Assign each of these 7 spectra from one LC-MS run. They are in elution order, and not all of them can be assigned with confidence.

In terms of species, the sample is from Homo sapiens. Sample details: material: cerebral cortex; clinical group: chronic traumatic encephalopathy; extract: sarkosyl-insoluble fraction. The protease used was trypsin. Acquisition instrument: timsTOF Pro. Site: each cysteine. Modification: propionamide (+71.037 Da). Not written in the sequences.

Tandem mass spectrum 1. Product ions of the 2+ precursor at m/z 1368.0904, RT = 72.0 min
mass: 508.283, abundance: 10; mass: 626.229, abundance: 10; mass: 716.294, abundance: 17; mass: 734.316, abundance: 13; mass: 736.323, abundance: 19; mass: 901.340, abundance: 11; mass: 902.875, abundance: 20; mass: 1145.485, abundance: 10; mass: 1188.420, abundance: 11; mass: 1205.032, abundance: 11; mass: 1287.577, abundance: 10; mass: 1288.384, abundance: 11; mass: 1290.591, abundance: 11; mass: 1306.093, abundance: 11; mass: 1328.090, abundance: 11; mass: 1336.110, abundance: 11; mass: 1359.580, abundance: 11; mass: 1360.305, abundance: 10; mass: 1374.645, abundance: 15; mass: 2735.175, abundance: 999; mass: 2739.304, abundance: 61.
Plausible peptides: {"GGNVGYGEPSDQADVVM(ox)SMTTDDFVK": "speculative, 35%", "GGNVGYGEPSDQADVVMSM(ox)TTDDFVK": "speculative, 25%"}
Localization is not certain.
Peak labels for the leading candidate:
- 2735.175: p
- 716.294: b8-H2O
- 734.316: b8
- 1359.580: p-NH3^2
- 508.283: y4

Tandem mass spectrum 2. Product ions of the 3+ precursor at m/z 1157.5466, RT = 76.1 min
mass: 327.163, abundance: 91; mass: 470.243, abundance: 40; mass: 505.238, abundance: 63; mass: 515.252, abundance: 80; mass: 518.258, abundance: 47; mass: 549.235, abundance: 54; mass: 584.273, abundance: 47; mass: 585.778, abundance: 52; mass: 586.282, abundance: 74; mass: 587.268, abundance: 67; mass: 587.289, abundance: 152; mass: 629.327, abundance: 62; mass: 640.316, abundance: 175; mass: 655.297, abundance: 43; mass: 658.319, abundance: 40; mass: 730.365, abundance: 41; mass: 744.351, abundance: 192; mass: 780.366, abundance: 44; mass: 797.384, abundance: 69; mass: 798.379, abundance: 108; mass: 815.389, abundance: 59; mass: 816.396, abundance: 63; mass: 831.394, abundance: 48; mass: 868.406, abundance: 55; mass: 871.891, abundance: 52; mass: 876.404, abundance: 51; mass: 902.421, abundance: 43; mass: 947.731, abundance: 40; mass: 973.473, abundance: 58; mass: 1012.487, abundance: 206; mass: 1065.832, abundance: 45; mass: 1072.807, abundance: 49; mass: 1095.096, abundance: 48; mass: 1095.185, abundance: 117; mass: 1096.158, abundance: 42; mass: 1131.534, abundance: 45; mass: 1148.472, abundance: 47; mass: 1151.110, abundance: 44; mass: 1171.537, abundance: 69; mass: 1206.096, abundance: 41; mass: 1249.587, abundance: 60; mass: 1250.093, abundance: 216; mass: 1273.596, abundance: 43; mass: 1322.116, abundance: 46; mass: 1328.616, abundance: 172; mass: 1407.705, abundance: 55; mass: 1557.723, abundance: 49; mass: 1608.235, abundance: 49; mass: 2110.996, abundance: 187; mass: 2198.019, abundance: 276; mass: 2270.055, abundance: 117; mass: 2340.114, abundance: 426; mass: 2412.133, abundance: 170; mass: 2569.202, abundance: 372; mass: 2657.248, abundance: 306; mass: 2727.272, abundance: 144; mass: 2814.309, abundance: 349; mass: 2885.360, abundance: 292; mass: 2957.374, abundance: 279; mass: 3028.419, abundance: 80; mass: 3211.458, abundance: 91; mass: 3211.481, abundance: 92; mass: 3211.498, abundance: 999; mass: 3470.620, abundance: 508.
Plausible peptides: {"STAPSAAASASASAAASSPAGGGAEALELLEHCGVCR": "good, 90%"}
Molecular formula: C141H232N44O54S2; Matched intensity: 60%; Organism: Homo sapiens
Peak labels:
- 3211.498: y34
- 3470.620: p
- 2340.114: y23
- 2569.202: y26
- 2814.309: y29
- 2885.360: y30
- 2198.019: y21
- 1012.487: y19^2
- 744.351: b9
- 2110.996: y20
- 1328.616: y27^2
- 2727.272: y28
- 798.379: y13-H2O^2
- 327.163: int APSA
- 515.252: b6
- 586.282: b7
- 797.384: b10-H2O
- 1249.587: y25^2
- 815.389: b10
- 973.473: b12
- 1557.723: y33^2
- 1131.534: b14
- 902.421: b11
- 1273.596: b16

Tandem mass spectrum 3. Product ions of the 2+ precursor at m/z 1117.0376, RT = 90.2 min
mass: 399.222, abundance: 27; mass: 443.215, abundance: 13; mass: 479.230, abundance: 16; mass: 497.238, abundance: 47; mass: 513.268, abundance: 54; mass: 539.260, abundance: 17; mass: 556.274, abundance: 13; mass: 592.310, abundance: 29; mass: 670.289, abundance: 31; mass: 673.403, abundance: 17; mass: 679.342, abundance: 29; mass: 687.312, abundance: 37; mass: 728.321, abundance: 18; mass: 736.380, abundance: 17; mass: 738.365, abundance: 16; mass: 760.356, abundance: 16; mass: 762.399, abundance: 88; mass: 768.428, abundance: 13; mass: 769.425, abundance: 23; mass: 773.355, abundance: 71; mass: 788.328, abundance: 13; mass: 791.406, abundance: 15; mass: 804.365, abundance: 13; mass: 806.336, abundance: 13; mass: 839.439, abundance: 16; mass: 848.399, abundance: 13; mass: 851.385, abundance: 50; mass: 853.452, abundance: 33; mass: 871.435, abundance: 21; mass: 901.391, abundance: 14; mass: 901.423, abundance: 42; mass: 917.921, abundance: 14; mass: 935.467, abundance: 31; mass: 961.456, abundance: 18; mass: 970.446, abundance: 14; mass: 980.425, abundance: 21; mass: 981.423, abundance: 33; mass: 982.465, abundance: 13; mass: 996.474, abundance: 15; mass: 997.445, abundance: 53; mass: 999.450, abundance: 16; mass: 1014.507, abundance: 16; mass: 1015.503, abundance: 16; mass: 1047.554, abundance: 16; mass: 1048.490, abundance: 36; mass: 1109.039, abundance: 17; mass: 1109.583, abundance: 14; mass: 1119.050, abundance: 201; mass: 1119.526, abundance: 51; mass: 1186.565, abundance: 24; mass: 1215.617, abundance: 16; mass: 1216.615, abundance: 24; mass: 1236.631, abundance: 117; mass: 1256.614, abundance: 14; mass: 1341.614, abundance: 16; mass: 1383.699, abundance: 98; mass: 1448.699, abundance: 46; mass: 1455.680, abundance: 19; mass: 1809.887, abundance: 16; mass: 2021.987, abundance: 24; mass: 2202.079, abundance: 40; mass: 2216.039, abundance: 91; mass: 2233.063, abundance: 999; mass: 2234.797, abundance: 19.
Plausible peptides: {"LGVENCYFPMFVSQSALEK": "good, 90%"}
Molecular formula: C101H153N23O30S2; Matched intensity: 51%; Organism: Homo sapiens
Peak labels:
- 2233.063: p
- 1236.631: y11
- 1383.699: y12
- 762.399: y7
- 513.268: b5
- 997.445: b8
- 687.312: b6
- 670.289: b6-NH3
- 399.222: b4
- 980.425: b8-NH3
- 917.921: y15^2

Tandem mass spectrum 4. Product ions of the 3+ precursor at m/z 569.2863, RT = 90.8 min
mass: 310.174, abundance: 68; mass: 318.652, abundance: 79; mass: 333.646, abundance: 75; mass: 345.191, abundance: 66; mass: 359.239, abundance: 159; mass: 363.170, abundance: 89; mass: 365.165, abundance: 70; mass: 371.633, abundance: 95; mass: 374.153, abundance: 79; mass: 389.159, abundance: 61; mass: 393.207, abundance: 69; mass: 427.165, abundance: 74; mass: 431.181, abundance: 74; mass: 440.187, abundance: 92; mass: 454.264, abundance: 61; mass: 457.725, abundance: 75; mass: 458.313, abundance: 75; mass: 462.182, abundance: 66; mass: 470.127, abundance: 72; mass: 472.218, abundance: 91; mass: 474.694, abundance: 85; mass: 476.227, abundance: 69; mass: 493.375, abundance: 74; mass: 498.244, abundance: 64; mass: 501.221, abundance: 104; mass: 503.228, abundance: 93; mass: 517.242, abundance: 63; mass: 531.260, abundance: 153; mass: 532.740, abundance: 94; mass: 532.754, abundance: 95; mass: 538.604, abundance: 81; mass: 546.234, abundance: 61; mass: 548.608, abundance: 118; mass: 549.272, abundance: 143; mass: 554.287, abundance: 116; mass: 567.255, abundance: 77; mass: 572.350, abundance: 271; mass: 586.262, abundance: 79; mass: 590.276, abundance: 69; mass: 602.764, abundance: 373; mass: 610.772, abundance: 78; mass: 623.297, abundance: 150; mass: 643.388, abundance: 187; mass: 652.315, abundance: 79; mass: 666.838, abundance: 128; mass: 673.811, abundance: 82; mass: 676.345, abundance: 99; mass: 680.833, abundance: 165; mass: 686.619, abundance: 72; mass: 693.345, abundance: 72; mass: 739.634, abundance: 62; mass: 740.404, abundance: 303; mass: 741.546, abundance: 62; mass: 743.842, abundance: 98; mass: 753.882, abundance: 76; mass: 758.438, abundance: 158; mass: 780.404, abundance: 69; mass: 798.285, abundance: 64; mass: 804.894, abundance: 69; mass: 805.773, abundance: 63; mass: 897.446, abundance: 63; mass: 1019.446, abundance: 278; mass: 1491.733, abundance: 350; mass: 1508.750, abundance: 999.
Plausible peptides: {"KTQSSGSGQGSEAPEKK": "tentative, 60%", "GFSPQHKITSFEEAK": "speculative, 5%"}
More than one peptide fits the precursor and some of the fragments.
Peak labels for the leading candidate:
- 572.350: y5
- 503.228: b11^2

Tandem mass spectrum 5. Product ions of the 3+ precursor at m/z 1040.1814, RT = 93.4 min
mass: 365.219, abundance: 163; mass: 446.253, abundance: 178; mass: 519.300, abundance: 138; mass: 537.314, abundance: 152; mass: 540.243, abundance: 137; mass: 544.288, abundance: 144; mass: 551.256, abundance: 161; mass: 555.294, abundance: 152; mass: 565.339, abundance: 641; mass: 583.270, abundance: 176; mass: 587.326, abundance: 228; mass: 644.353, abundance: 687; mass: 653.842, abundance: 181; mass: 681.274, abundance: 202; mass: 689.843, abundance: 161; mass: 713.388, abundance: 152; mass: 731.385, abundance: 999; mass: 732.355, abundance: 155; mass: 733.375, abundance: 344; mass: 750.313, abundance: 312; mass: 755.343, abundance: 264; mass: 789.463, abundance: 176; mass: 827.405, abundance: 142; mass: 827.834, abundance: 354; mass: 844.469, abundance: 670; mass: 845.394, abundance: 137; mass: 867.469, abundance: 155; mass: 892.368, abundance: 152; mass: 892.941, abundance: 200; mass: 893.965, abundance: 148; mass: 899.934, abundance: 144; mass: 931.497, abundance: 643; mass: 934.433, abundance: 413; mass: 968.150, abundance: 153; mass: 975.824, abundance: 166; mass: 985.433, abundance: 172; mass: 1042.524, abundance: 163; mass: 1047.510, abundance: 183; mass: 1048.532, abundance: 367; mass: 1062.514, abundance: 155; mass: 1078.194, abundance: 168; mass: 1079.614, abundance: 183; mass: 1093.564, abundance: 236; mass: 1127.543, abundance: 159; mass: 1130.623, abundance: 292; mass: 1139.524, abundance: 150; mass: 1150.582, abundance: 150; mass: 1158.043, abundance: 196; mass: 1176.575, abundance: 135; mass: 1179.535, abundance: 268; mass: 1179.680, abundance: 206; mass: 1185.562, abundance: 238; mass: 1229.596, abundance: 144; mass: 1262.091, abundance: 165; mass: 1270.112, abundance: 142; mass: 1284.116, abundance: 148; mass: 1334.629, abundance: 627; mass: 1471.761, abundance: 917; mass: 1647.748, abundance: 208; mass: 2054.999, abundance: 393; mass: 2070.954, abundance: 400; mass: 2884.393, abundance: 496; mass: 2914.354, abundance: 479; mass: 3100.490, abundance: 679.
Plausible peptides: {"M(ox)GVEAVM(ox)ALLEGTPDTPACVVSLSGNQAVR": "good, 90%"}
Molecular formula: C130H220N36O46S3; Matched intensity: 40%; Organism: Homo sapiens
Peak labels:
- 731.385: y7
- 1471.761: y14
- 644.353: y6
- 844.469: y8
- 931.497: y9
- 1334.629: b13
- 934.433: b9
- 2070.954: b20-H2O
- 2054.999: y20-NH3
- 750.313: b7
- 587.326: y5
- 1647.748: b16
- 892.941: y17^2
- 1047.510: b10
- 1176.575: b11

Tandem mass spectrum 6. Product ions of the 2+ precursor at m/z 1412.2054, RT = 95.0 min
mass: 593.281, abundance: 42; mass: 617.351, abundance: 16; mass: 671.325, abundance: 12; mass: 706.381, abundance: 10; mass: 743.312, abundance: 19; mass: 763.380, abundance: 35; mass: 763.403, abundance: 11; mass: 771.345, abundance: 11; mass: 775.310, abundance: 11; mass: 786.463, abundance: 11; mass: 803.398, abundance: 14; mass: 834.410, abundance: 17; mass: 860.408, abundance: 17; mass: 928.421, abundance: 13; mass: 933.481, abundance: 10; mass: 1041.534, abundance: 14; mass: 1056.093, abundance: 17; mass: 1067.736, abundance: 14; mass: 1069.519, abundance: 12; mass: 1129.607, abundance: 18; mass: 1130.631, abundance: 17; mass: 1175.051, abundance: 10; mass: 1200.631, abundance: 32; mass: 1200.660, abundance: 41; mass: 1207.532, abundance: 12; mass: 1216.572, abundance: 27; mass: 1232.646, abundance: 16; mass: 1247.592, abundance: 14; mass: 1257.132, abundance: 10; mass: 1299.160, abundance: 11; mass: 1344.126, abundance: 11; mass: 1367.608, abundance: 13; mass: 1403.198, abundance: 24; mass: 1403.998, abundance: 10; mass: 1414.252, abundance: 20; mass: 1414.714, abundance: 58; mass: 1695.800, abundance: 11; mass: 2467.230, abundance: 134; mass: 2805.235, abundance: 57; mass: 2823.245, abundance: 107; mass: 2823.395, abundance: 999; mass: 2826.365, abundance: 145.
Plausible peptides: {"NLEPCDNTPIIDNIAPVVAGISTEEK": "good, 90%"}
Molecular formula: C121H199N31O44S; Matched intensity: 64%; Organism: Homo sapiens
Peak labels:
- 2823.395: p
- 2467.230: y23
- 593.281: y5
- 1200.660: y12
- 763.380: y7
- 1403.198: p-H2O^2
- 743.312: b6
- 1129.607: y11
- 834.410: y8
- 933.481: y9

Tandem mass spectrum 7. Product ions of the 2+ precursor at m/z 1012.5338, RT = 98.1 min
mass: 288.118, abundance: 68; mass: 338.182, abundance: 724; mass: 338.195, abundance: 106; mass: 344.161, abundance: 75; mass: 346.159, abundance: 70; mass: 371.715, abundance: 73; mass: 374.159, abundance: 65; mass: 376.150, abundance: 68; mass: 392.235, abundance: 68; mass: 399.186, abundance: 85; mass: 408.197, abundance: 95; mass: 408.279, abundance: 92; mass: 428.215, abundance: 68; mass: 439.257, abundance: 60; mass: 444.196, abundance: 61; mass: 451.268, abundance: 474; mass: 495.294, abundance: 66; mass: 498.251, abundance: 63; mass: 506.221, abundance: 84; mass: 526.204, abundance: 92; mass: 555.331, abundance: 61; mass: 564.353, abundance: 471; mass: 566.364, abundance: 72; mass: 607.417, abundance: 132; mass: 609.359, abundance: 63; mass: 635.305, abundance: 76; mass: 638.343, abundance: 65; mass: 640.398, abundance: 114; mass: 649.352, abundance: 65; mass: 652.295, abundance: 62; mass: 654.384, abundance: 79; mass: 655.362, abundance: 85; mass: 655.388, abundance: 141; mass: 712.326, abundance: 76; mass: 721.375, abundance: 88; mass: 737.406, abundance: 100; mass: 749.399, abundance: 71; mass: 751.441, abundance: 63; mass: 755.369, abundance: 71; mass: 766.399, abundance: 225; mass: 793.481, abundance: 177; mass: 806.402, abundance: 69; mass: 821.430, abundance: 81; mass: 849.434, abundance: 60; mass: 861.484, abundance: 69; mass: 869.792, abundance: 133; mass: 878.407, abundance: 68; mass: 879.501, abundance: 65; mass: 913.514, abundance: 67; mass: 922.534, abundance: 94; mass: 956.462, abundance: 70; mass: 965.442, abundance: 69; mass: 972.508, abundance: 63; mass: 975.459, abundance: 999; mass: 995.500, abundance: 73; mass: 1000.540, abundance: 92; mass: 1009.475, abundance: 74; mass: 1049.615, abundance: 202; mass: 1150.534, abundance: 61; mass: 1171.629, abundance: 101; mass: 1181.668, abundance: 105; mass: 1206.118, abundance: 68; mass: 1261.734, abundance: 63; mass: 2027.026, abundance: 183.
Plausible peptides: {"LSHISTAGTLAQPFAASVPR": "tentative, 60%"}
Peak labels:
- 338.182: b3
- 451.268: b4
- 749.399: b8-H2O
- 649.352: y13-NH3^2
- 972.508: y9